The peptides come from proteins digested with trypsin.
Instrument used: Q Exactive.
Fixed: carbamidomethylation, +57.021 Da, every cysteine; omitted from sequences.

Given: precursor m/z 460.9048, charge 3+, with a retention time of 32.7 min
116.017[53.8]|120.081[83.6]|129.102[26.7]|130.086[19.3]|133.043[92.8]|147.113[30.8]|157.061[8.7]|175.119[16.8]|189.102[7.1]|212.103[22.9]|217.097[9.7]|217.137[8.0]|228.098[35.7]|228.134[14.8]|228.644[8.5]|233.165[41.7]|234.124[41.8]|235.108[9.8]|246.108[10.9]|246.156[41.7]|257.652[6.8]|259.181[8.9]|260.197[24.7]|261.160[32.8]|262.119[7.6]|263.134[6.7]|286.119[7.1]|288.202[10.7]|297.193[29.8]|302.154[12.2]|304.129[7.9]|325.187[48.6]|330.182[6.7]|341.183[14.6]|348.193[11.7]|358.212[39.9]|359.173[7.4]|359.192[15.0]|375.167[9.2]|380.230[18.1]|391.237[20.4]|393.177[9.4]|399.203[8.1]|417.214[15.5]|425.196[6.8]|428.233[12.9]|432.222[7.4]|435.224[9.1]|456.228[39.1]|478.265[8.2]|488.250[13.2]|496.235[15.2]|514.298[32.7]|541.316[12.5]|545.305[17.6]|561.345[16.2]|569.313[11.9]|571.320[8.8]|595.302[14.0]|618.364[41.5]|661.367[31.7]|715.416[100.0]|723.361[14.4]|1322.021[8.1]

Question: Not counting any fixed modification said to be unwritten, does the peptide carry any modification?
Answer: No modification to report.

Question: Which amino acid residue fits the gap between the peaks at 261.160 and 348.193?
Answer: With a residue mass of 87.032, serine (S) matches the gap of 87.033.

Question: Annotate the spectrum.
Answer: Imm-F at 120.081, y1-H2O at 129.102, y1-NH3 at 130.086, Imm-C(cam) at 133.043, y1 at 147.113, internal-PGG at 212.103, internal-SSA-H2O at 228.098, internal-GGI at 228.134, a2 at 233.165, internal-SSA at 246.108, y2 at 260.197, b2 at 261.160, internal-GIM at 302.154, internal-PGGI at 325.187, b3-H2O at 330.182, b3 at 348.193, y7++ at 358.212, internal-GGIM at 359.173, y3 at 391.237, internal-FSSA at 393.177, b4-H2O at 417.214, b4 at 435.224, internal-PGGIM at 456.228, b5-H2O at 488.250, y5 at 561.345, internal-PGGIML at 569.313, y6 at 618.364, y7 at 715.416

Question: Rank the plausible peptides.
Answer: LFSSACPGGIMLK (confidence 99%)

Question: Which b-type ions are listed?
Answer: b2, b3 and b4.

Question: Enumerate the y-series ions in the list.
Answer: y1, y2, y3, y5, y6 and y7.

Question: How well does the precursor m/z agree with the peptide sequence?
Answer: That is an error of -1.1 ppm, since the calculated m/z is 460.9053.